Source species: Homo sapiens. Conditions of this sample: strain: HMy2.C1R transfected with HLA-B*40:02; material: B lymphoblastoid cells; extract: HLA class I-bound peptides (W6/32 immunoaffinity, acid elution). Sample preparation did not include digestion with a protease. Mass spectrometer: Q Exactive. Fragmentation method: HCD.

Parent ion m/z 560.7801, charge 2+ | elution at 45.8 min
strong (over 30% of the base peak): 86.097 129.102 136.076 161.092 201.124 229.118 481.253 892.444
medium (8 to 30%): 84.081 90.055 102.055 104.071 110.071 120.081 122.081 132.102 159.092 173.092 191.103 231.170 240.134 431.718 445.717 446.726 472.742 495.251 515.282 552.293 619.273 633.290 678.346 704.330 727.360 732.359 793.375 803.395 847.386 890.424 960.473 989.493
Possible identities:
1. VEVDM[Oxidation]EKIAA, 0.99
Molecular formula: C47H81N11O18S; Mass error: -2.3 ppm; Intensity explained: 47%; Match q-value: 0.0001; Protein match: SWI/SNF-related matrix-associated actin-dependent regulator of chromatin subfamily E member 1 (SMARCE1, Q969G3)
Identified fragments:
229.118 → b2+
201.124 → a2+
86.097 → L/I immonium
892.444 → y8+
161.092 → y2+
84.081 → K-NH3 immonium
793.375 → y7+
102.055 → E immonium
960.473 → b8+
847.386 → b7+
678.346 → y6+
90.055 → y1+
446.726 → y8++
Likely also present: KEKEPDYVL/2 at m/z 560.80, with y1+ 132.102, y2+ 231.170, b4+ 515.282, b6+ 727.360, b7+ 890.424, b8+ 989.493